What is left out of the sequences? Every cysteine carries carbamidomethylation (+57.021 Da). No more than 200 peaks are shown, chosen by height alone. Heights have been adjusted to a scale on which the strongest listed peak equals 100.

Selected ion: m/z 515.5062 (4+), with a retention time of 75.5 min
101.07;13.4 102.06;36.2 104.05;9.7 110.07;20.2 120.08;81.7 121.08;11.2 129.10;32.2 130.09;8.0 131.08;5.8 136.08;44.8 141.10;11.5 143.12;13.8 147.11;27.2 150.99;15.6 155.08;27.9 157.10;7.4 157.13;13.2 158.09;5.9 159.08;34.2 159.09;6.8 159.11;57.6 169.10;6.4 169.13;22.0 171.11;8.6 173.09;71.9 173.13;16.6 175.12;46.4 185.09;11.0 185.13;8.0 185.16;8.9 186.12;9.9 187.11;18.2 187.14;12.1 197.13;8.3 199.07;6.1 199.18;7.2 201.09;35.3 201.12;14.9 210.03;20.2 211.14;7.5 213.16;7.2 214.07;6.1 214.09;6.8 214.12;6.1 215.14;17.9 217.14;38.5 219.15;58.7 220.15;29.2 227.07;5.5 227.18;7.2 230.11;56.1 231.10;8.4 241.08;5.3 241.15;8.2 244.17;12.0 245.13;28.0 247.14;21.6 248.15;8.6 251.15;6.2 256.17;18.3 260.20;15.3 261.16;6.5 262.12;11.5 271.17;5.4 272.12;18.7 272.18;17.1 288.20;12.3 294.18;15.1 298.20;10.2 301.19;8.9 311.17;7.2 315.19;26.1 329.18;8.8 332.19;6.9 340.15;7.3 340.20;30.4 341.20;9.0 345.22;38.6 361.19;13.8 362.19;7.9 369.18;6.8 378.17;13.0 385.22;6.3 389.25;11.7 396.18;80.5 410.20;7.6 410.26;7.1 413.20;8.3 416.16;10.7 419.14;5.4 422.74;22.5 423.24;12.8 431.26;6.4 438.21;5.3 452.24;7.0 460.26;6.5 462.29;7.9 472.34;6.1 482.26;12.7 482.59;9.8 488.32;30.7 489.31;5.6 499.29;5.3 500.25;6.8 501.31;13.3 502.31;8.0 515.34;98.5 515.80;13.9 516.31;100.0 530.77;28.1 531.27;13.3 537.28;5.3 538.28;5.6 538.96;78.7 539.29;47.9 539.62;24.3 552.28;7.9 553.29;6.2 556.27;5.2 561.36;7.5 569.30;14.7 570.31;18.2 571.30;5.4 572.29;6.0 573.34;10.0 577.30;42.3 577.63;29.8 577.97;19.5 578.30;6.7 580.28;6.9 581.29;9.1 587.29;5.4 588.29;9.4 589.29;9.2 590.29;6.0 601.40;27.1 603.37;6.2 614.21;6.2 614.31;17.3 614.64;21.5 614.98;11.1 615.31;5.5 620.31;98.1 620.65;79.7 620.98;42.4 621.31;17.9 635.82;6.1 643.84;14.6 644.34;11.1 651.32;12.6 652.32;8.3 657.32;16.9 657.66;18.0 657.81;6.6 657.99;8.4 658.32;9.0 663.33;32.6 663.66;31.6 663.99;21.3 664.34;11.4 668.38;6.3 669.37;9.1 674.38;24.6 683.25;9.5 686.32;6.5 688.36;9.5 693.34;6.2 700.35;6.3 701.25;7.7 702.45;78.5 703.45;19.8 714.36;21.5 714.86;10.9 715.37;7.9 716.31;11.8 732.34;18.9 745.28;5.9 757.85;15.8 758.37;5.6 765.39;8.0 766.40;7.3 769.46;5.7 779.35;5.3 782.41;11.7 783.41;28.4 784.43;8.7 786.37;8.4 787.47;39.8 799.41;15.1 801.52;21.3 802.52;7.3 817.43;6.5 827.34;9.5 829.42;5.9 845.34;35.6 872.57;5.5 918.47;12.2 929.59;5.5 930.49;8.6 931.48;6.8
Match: AEEDGILRDTDRVEDGIR (0.99)
Modifications: none | Calculated monoisotopic mass: 2057.9978 Da | Intensity explained: 29% | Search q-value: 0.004 | Protein: Vinculin (DPMN_012852, A0A9D4N7T8) | Location: 599-616 | Order taken from the database: G5-I6, L7-R8, T10-D11, V13-E14
What each peak is:
m/z 175.12: y1 +R
m/z 288.20: y2 +I
m/z 345.22: y3 +G
m/z 460.26: y4 +D
m/z 688.36: y6 +VE
m/z 422.74: y7^2 +R
m/z 530.77: y9^2 +TD
m/z 588.29: y10^2 +D
m/z 482.26: y12^3 +LR
m/z 538.96: y14^3 +GI
m/z 577.30: y15^3 +D
m/z 620.31: y16^3 +E
m/z 663.33: y17^3 +E
m/z 201.09: b2 +AE
m/z 686.32: b12^2
m/z 158.09: y1-NH3
m/z 271.17: y2-NH3
m/z 714.36: y12-NH3^2
m/z 173.09: a2
m/z 385.22: int(LRD)
m/z 102.06: immonium E
m/z 423.24: y7^2 M+1
m/z 482.59: y12^3 M+1
m/z 531.27: y9^2 M+1
m/z 539.29: y14^3 M+1
m/z 539.62: y14^3 M+2
m/z 577.63: y15^3 M+1
m/z 577.97: y15^3 M+2
m/z 578.30: y15^3 M+3
m/z 620.65: y16^3 M+1
m/z 620.98: y16^3 M+2
m/z 621.31: y16^3 M+3
m/z 663.66: y17^3 M+1
m/z 663.99: y17^3 M+2
m/z 714.86: y12-NH3^2 M+1
m/z 715.37: y12-NH3^2 M+2

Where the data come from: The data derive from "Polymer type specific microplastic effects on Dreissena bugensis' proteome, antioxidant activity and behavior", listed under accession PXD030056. This one is from Dreissena rostriformis bugensis. Digest: trypsin. Spectrometer: Q Exactive HF-X.